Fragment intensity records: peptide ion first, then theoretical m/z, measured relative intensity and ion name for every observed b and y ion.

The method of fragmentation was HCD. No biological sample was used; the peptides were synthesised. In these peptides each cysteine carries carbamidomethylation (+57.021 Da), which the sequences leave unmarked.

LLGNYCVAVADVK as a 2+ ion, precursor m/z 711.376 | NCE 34
• 1308.662 — 19 "y12"
• 1195.578 — 99 "y11"
• 1138.556 — 21 "y10"
• 1024.513 — 57 "y9"
• 861.450 — 100 "y8"
• 820.402 — 18 "b7"
• 701.419 — 52 "y7"
• 654.834 — 28 "y12(2+)"
• 602.351 — 60 "y6"
• 531.314 — 36 "y5"
• 432.245 — 60 "y4"
• 361.208 — 16 "y3"
• 284.197 — 19 "b3"
• 246.181 — 49 "y2"
• 227.175 — 69 "b2"
• 147.113 — 38 "y1"

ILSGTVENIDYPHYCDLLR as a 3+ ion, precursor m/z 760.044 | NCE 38
• 1707.780 — 5 "y13"
• 1578.737 — 7 "y12"
• 1464.694 — 7 "y11"
• 1351.610 — 32 "y10"
• 1236.583 — 41 "y9"
• 1073.520 — 100 "y8"
• 976.467 — 19 "y7"
• 854.393 — 4 "y13(2+)"
• 839.408 — 37 "y6"
• 789.872 — 3 "y12(2+)"
• 732.851 — 4 "y11(2+)"
• 676.345 — 25 "y5"
• 618.795 — 6 "y9(2+)"
• 537.263 — 24 "y8(2+)"
• 516.314 — 7 "y4"
• 488.737 — 26 "y7(2+)"
• 401.287 — 47 "y3"
• 314.207 — 4 "b3"
• 288.203 — 6 "y2"
• 227.175 — 36 "b2"
• 175.119 — 27 "y1"

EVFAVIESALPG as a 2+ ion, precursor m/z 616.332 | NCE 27
• 1059.572 — 2 "b10"
• 946.488 — 6 "b9"
• 875.451 — 3 "b8"
• 788.419 — 5 "b7"
• 659.376 — 6 "b6"
• 546.292 — 8 "b5"
• 447.224 — 5 "b4"
• 376.187 — 2 "b3"
• 286.176 — 3 "y3"
• 229.118 — 3 "b2"
• 173.092 — 100 "y2"

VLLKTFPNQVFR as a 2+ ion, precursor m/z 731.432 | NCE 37
• 1249.705 — 20 "y10"
• 1136.621 — 37 "y9"
• 1008.526 — 100 "y8"
• 907.478 — 55 "y7"
• 760.410 — 98 "y6"
• 663.357 — 6 "y5"
• 568.814 — 7 "y9(2+)"
• 555.386 — 6 "b5"
• 549.314 — 4 "y4"
• 454.243 — 3 "y7(2+)"
• 421.256 — 5 "y3"
• 380.709 — 5 "y6(2+)"
• 326.244 — 3 "b3"
• 322.187 — 8 "y2"
• 213.160 — 72 "b2"
• 175.119 — 45 "y1"

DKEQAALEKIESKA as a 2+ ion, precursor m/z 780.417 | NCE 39
• 1059.604 — 13 "y10"
• 1013.526 — 13 "b9"
• 988.567 — 13 "y9"
• 917.530 — 14 "y8"
• 804.446 — 15 "y7"
• 756.389 — 12 "b7"
• 675.404 — 23 "y6"
• 643.305 — 15 "b6"
• 572.267 — 14 "b5"
• 547.309 — 25 "y5"
• 434.225 — 29 "y4"
• 373.172 — 100 "b3"
• 305.182 — 45 "y3"
• 244.129 — 69 "b2"
• 218.150 — 69 "y2"